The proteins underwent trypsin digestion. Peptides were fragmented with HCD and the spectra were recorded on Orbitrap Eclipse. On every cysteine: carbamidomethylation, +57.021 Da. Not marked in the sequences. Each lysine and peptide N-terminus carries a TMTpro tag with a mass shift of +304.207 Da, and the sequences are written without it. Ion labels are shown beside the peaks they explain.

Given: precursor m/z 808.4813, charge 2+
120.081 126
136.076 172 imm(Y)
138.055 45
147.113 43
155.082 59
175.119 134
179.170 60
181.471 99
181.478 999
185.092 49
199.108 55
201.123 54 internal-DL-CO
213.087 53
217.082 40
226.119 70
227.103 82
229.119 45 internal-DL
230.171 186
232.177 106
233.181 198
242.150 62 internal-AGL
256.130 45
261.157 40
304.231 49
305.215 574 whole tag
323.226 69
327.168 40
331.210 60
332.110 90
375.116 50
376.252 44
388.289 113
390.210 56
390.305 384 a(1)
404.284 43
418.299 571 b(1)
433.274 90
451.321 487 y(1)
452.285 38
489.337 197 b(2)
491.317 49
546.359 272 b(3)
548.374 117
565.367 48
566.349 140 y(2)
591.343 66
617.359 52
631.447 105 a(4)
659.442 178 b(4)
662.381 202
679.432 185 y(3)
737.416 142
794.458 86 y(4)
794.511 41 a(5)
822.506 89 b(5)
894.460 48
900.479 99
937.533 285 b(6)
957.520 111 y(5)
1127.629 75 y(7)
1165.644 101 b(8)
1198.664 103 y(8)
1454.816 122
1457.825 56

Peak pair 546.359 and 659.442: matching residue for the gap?
They sit 113.083 apart, and that matches leucine or isoleucine (L/I) (residue mass 113.084).

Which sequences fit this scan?
IAGLYDLDK
Confidence: 0.99

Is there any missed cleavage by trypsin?
No, none.

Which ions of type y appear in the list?
y1, y2, y3, y4, y5, y7 and y8.